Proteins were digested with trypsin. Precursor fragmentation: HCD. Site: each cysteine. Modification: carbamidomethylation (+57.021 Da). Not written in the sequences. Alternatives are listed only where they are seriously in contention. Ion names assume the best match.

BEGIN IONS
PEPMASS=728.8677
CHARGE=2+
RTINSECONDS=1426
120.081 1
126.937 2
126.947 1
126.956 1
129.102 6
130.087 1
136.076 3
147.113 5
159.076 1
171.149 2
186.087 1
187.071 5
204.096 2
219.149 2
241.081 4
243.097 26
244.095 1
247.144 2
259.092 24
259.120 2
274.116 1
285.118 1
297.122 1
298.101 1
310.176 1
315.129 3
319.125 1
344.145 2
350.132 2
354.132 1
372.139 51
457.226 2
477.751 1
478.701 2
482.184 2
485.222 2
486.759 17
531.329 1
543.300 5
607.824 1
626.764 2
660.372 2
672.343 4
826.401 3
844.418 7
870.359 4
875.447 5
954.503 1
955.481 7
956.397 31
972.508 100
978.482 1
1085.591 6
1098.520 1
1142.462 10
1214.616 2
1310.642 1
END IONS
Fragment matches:
* 147.113 = y1
* 531.329 = y4
* 660.372 = y5
* 972.508 = y8
* 486.759 = y8²⁺
* 1085.591 = y9
* 543.300 = y9²⁺
* 607.824 = y10²⁺
* 672.343 = y11²⁺
* 243.097 = b2
* 372.139 = b3
* 485.222 = b4
* 129.102 = y1-H2O
* 130.087 = y1-NH3
* 954.503 = y8-H2O
* 955.481 = y8-NH3
* 477.751 = y8-H2O²⁺
* 354.132 = b3-H2O
* 344.145 = a3
* 457.226 = a4
* 241.081 = int(EE-H2O)
* 259.092 = int(EE)
Rank 1: (ac)-AEEIPNTERVEK
Posterior probability: 99%
Modified residues: acetylation on the N-terminus
Formula: C61H101N17O24
Theoretical neutral mass: 1455.7205 Da
Precursor mass error: +0.2 ppm
Share of listed intensity explained: 71%
Bonds covered: 7 of 11
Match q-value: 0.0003
Precursor neutral mass: 1455.721 Da
Order taken from the database: P5-T7, R9-E11